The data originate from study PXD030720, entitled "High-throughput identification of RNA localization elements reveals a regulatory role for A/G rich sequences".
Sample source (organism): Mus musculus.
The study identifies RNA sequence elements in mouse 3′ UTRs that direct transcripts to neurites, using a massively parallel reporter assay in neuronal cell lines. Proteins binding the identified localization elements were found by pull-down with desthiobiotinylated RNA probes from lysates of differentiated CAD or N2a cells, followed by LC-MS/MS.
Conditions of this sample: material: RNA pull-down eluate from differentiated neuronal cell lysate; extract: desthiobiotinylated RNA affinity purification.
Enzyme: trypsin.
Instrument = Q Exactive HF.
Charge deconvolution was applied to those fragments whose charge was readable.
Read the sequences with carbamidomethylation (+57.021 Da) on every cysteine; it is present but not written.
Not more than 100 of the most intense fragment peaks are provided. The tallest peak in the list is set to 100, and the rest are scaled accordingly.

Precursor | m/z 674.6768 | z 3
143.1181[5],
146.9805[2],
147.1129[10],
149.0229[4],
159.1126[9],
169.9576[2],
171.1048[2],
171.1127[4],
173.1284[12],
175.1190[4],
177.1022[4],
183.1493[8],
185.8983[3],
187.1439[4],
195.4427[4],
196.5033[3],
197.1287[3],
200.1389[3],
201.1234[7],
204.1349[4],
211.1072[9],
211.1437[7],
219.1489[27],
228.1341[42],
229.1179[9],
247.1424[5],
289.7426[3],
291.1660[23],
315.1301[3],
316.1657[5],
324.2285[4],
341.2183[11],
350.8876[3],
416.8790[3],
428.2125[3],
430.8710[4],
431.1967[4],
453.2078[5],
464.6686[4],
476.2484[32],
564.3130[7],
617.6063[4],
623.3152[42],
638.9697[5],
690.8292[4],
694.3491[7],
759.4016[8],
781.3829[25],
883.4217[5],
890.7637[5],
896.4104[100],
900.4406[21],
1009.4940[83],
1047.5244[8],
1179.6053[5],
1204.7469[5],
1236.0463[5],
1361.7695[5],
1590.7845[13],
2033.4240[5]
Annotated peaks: 143.1181 [internal GI-CO]; 147.1129 [y1]; 171.1127 [internal GI]; 173.1284 [internal LS-CO]; 200.1389 [a2]; 201.1234 [internal LS]; 204.1349 [y2]; 211.1072 [b2-NH3]; 228.1341 [b2]; 229.1179 [internal ID]; 291.1660 [y3]; 315.1301 [internal GEQ]; 341.2183 [b3]; 428.2125 [internal EQGI]; 476.2484 [y5]; 623.3152 [y6]; 694.3491 [y7]; 781.3829 [y8]; 883.4217 [b9-NH3]; 896.4104 [y9]; 900.4406 [b9]; 1009.4940 [y10]; 1179.6053 [y12]
Assignment: VQLSTGEQGIIDSAFGQSGK
Match confidence: firm
Also possible: -
Modifications: none
Chemical formula: C86H140N24O32
Calculated mass: 2021.0065 Da
Mass error: +1.0 ppm
Explained intensity: 70%
Bond coverage: 13 of 19
Source protein: Selenocysteine-specific elongation factor (Eefsec, Q9JHW4)
Protein positions: 495-514
Organism: Mus musculus
Residues the ladder does not order: V1-Q2, S4-Q8, G16-Q17